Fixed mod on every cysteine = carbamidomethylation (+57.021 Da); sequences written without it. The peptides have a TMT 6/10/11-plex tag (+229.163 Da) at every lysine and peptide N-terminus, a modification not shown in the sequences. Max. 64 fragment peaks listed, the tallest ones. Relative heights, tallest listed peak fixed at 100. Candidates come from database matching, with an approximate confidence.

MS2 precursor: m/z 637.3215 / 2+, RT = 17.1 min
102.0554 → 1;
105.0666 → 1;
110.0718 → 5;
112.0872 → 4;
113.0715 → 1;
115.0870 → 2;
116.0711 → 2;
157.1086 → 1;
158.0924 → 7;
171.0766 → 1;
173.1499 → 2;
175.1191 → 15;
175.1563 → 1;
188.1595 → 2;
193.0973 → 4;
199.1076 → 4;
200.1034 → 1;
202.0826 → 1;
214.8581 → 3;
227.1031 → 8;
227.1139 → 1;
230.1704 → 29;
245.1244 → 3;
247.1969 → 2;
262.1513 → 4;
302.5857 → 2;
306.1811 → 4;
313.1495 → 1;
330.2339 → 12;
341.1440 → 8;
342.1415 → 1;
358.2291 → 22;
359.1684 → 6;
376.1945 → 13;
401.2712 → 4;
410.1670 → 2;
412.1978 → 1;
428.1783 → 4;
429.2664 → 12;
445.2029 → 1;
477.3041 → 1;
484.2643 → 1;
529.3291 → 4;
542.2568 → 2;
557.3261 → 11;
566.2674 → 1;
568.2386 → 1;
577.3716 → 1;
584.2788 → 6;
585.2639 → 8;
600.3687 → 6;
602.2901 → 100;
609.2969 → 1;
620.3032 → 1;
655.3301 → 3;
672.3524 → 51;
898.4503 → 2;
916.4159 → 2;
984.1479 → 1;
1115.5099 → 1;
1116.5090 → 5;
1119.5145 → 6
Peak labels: 175.1191 is y1+; 262.1513 is y2+; 376.1945 is y3+; 602.2901 is y5+; 916.4159 is y8+; 358.2291 is b1+; 429.2664 is b2+; 557.3261 is b3+; 672.3524 is b4+; 898.4503 is b6+; 157.1086 is y1-H2O+; 158.0924 is y1-NH3+; 245.1244 is y2-NH3+; 584.2788 is y5-H2O+; 585.2639 is y5-NH3+; 655.3301 is b4-NH3+; 330.2339 is a1+; 401.2712 is a2+; 529.3291 is a3+; 199.1076 is int. PE-CO; 200.1034 is int. AQ; 202.0826 is int. NS; 227.1031 is int. PE; 341.1440 is int. QDP; 428.1783 is int. PENS; 102.0554 is Imm-E; 112.0872 is Imm-R-NH3; 230.1704 is tag ion
What it could be:
1. QAQDPENSR - 0.99
Elemental formula: C48[13C]4H85N16[15N]O20
Intensity explained: 82%
Backbone bonds with an ion: 7 of 8
Precursor neutral mass: 1272.628 Da

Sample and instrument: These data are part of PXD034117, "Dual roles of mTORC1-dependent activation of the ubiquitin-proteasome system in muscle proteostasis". Species: Mus musculus. Sample details: material: skeletal muscle. The protease used was trypsin. MS used: Q Exactive HF.